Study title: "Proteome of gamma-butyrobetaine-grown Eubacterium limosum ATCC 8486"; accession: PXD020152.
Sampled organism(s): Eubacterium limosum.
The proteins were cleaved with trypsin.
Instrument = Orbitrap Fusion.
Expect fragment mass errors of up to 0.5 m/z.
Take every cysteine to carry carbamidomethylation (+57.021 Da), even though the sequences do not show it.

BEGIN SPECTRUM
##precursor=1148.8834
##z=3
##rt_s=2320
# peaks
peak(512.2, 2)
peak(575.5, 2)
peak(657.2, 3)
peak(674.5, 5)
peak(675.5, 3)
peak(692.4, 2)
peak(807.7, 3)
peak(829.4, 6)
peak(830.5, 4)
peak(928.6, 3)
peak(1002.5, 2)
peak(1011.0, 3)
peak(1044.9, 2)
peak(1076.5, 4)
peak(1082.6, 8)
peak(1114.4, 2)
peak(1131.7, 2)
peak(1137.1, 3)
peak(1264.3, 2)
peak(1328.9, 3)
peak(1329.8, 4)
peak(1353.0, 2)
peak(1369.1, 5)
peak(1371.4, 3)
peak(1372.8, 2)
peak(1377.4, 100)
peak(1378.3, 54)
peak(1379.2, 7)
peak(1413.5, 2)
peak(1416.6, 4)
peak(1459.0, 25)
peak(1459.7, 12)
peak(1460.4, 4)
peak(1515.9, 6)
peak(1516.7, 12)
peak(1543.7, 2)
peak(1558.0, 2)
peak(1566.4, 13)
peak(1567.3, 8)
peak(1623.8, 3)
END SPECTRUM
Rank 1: VTITNYPEDQIEWLEIETNLDVPEMGMHK
ID confidence: 0.90
Calculated mass: 3443.6265 Da
Share of listed intensity explained: 50%
Residues whose order the peaks leave open: V1-T2, E8-E15, I16-V22, P23-K29
Interpreted peaks: b(6)-H2O 674.5 | b(6) 692.4 | y(14)^2 807.7 | y(7) 829.4 | y(25)^3 1011.0 | y(27)^3 1082.6 | y(22)^2 1328.9 | y(23)^2 1377.4 | y(24)^2 1459.0 | y(26)^2 1566.4